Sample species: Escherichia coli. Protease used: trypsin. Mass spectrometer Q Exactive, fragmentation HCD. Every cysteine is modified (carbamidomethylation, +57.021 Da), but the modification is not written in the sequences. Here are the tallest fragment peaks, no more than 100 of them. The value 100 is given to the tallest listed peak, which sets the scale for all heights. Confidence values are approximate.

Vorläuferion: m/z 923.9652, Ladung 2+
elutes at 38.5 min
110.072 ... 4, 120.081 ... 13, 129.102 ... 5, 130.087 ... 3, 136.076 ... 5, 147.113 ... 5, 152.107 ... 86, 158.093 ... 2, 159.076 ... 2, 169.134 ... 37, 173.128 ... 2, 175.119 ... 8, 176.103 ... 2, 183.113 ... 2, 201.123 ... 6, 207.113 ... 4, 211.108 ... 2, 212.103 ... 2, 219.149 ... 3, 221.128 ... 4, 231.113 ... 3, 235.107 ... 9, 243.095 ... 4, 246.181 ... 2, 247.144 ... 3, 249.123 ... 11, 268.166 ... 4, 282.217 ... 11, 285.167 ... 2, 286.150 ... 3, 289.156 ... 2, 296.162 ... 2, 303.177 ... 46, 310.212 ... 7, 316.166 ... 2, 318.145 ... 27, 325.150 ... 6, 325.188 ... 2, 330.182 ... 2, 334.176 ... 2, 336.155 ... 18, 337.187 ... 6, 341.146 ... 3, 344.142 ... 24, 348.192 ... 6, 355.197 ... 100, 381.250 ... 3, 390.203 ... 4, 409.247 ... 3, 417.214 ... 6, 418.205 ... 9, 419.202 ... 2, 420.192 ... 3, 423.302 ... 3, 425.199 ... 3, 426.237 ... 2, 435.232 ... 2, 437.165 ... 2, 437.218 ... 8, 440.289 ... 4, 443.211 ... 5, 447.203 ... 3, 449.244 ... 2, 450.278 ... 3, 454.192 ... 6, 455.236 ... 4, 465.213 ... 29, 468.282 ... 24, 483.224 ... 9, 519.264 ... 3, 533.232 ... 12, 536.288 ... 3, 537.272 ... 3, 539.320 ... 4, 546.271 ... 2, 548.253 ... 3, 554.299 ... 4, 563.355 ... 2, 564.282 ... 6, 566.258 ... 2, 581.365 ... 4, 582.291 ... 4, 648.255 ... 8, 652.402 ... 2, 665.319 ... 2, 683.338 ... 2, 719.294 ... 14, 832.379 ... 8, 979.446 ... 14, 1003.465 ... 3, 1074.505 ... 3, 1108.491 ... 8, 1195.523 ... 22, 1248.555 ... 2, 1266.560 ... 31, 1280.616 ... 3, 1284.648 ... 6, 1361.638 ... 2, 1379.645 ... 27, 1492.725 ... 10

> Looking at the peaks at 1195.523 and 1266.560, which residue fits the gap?
The difference is 71.037, which corresponds to alanine (A), residue mass 71.037.

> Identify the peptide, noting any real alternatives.
* SAK[Crotonyl]IIASEFLADDDQR 0.99

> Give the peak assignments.
175.119 y1, 303.177 y2, 418.205 y3, 533.232 y4, 648.255 y5, 719.294 y6, 832.379 y7, 979.446 y8, 1108.491 y9, 1195.523 y10, 1266.560 y11, 1379.645 y12, 1492.725 y13, 159.076 b2, 355.197 b3, 468.282 b4, 581.365 b5, 652.402 b6, 158.093 y1-NH3, 285.167 y2-H2O, 286.150 y2-NH3, 1248.555 y11-H2O, 1361.638 y12-H2O, 337.187 b3-H2O, 563.355 b5-H2O, 440.289 a4, 268.166 int. AK[Crotonyl], 282.217 int. K[Crotonyl]I-CO, 310.212 int. K[Crotonyl]I, 381.250 int. AK[Crotonyl]I, 390.203 int. EFL, 120.081 imm(F)

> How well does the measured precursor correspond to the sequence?
The calculated m/z comes out at 923.9627, for an error of +2.7 ppm.

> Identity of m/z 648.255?
m/z: 648.255 | Ion: y5 | Description: the last 5 residues (DDDQR), charge 1+

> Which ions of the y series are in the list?
y1, y2, y3, y4, y5, y6, y7, y8, y9, y10, y11, y12 and y13.

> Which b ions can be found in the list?
b2, b3, b4, b5 and b6.